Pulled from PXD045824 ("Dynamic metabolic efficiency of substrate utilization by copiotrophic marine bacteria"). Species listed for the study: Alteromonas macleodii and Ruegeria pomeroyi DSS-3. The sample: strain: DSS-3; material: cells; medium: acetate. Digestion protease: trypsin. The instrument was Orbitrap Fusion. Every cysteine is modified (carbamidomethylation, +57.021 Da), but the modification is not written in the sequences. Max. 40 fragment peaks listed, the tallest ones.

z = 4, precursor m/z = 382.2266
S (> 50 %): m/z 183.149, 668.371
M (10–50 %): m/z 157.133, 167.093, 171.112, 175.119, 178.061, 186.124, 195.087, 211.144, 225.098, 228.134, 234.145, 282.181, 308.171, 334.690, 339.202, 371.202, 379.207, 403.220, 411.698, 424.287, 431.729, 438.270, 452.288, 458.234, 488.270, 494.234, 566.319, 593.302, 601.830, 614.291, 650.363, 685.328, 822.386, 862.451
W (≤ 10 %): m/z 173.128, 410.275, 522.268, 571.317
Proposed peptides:
#1 IPLAGVIGHPISHSK: almost certain
Modified residues: none | Formula: C70H116N20O18 | Monoisotopic mass: 1524.8776 Da | Species: Ruegeria pomeroyi | Measured neutral mass: 1524.877 Da
Fragment annotation: 668.371 = y(6), 183.149 = a(2), 195.087 = int GH, 339.202 = int PLAG, 211.144 = b(2), 458.234 = y(4), 308.171 = int IGH, 167.093 = int GH-CO, 488.270 = y(9) 2+, 234.145 = y(2), 171.112 = int IG, 334.690 = y(6) 2+, 431.729 = y(8) 2+, 282.181 = int PLA, 438.270 = int PLAGV, 650.363 = y(6)-H2O, 566.319 = y(11) 2+, 225.098 = int SH, 228.134 = int AGV, 403.220 = y(7) 2+, 601.830 = y(12) 2+, 452.288 = b(5), 862.451 = y(8), 371.202 = y(3), 522.268 = int PISHS, 571.317 = y(5)